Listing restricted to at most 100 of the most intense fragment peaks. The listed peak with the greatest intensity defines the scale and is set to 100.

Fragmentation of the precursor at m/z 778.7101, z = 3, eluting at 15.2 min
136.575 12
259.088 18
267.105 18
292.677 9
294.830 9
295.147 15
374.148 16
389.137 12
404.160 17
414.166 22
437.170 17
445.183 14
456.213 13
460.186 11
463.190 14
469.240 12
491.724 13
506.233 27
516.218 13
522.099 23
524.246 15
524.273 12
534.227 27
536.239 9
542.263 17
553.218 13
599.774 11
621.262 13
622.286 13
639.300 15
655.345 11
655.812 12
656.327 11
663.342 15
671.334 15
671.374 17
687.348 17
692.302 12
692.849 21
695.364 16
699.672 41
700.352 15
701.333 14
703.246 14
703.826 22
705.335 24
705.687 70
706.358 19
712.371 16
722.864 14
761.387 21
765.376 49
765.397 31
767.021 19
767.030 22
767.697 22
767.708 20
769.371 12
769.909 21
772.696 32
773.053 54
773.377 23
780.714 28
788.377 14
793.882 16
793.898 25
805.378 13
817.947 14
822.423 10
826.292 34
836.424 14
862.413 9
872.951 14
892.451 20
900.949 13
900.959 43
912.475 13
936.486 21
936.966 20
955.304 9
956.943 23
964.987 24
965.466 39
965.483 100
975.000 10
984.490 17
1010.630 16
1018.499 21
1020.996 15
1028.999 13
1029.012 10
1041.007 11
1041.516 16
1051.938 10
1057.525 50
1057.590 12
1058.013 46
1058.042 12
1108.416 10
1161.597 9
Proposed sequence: GYGQGAGTLSTDKGESLGIKHEE
Estimated confidence: confident
PTMs: none
Elemental formula: C98H156N28O38
Calculated mass: 2333.1135 Da
Error: -2.2 ppm
Explained intensity: 25%
Cleavages seen: 14 of 22
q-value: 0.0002
Protein: Cysteine and glycine-rich protein 1 (Csrp1, P97315)
Protein's organism: Mus musculus
What each peak is: 259.088 [y2-H2O], 414.166 [y3], 445.183 [b5-H2O], 463.190 [b5], 506.233 [a6], 516.218 [b6-H2O], 524.246 [y4-H2O], 534.227 [b6], 542.263 [y4], 655.345 [y5], 671.334 [y12++], 692.302 [b8], 712.371 [y6], 765.376 [y14++], 772.696 [prec-H2O+++], 805.378 [b9], 892.451 [y17-NH3++], 900.949 [y17++], 912.475 [y8], 936.486 [y18++], 964.987 [y19++], 1020.996 [b21-NH3++], 1029.012 [y20++], 1041.516 [y9], 1057.525 [y21++]

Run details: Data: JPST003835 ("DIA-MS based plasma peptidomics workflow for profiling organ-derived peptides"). Biological source: Mus musculus. Experimental condition: material: kidney; extract: endogenous peptide extract. These peptides were analyzed without prior protease digestion. Spectrometer: timsTOF HT.